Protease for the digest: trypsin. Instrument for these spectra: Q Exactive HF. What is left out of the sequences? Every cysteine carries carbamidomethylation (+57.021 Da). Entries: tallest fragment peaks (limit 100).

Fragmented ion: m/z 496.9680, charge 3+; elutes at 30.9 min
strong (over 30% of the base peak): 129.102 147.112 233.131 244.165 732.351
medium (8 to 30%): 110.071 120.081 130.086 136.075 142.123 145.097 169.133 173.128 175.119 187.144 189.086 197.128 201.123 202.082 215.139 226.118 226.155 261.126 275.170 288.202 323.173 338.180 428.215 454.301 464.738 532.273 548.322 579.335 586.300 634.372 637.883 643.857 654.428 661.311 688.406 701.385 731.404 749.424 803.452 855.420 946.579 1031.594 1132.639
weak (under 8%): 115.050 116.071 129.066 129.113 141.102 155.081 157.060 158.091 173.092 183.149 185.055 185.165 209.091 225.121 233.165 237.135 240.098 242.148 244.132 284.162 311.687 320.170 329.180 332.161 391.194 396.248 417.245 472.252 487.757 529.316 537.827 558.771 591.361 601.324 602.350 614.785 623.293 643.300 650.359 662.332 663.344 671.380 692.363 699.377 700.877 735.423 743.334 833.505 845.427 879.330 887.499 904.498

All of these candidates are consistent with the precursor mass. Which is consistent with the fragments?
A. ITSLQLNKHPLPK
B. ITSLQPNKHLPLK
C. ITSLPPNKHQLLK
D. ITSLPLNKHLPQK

(A)
Matches (b and y ions) = 11 for A, 7 for B, 6 for C and 7 for D.

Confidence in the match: near certain, 99%
What each peak is: 110.071 [imm(H)], 129.102 [y1-18], 130.086 [y1-17], 147.112 [y1], 187.144 [a2], 197.128 [b2-18], 215.139 [b2], 226.155 [y2-18], 244.165 [y2], 284.162 [b3-18], 329.180 [int(SLQ)], 454.301 [y4], 529.316 [y9-17^2+], 537.827 [y9^2+], 591.361 [y5], 637.883 [y11^2+], 688.406 [y12^2+], 833.505 [y7], 946.579 [y8], 1132.639 [b10]